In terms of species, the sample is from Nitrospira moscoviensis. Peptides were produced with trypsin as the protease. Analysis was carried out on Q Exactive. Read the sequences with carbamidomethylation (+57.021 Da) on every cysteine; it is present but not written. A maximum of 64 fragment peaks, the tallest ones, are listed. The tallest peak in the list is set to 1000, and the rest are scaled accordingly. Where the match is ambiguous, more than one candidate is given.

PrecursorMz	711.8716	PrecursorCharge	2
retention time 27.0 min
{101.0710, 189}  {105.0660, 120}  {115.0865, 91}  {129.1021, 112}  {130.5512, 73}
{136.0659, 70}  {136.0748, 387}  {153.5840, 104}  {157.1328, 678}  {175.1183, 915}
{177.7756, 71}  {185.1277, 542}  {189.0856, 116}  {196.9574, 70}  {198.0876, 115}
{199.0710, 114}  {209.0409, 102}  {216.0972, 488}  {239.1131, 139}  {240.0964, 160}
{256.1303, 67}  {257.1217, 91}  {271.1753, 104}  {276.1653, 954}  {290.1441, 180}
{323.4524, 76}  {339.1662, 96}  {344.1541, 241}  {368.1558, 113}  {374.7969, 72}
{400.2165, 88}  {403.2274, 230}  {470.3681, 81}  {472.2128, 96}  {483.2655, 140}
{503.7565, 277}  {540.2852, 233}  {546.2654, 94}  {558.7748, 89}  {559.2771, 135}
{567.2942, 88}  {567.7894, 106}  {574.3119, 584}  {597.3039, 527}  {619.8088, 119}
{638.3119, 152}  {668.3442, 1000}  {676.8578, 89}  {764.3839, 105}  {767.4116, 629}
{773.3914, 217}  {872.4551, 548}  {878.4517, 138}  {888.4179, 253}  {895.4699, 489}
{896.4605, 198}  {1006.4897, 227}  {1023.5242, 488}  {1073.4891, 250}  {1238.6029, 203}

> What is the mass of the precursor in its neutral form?
1421.729 Da, calculated as (m/z − 1.00728) × 2.

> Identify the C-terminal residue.
R = arginine.

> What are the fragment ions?
y6 = 668.3442 | y1 = 175.1183 | a2 = 157.1328 | y7 = 767.4116 | b2 = 185.1277 | y5 = 597.3039 | y8 = 895.4699 | y9 = 1023.5242 | int. SQ = 216.0972 | y9-NH3^2+ = 503.7565 | int. SQQ = 344.1541 | y4 = 540.2852 | y3 = 403.2274 | y9-NH3 = 1006.4897 | immonium Q = 101.0710 | y2 = 290.1441 | y11^2+ = 619.8088 | int. SQ-H2O = 198.0876 | int. SQQQ = 472.2128 | int. QQ = 257.1217 | b4 = 400.2165 | y10-H2O^2+ = 567.2942

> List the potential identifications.
ALSQQQVAGHLDR 99%

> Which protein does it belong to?
RNA polymerase sigma factor (rpoE, A0A0K2GA48), residues 124 to 136.